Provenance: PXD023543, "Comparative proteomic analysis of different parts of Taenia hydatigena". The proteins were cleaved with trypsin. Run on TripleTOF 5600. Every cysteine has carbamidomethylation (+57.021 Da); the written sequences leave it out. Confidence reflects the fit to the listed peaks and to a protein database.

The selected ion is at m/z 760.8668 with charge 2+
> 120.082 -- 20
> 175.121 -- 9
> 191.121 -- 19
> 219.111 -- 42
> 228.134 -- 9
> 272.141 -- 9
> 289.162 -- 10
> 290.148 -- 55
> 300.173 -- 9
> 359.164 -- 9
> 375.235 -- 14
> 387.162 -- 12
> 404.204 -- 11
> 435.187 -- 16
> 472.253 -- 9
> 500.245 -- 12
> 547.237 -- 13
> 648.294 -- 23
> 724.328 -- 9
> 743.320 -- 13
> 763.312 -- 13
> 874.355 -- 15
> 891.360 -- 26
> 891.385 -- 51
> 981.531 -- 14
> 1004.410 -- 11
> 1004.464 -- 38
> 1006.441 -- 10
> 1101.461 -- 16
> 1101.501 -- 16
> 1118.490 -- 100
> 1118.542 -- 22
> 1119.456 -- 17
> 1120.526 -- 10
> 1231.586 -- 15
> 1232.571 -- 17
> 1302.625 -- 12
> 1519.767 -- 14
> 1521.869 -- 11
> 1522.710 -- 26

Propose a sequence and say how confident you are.
* FAAINLENTEENR | 99%

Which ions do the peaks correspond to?
120.082 = F immonium | 175.121 = y1 | 191.121 = a2 | 219.111 = b2 | 228.134 = IN internal | 272.141 = b3-H2O | 289.162 = y2 | 290.148 = b3 | 500.245 = b5-NH3 | 547.237 = y4 | 648.294 = y5 | 874.355 = y7-NH3 | 891.385 = y7 | 1004.464 = y8 | 1101.461 = y9-NH3 | 1118.490 = y9 | 1231.586 = y10 | 1232.571 = b11 | 1302.625 = y11

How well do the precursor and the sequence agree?
That is an error of -5.0 ppm, since the calculated m/z is 760.8706.

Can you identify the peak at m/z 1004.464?
m/z 1004.464 is assigned as y8, that is, the last 8 residues (LENTEENR), charge 1+.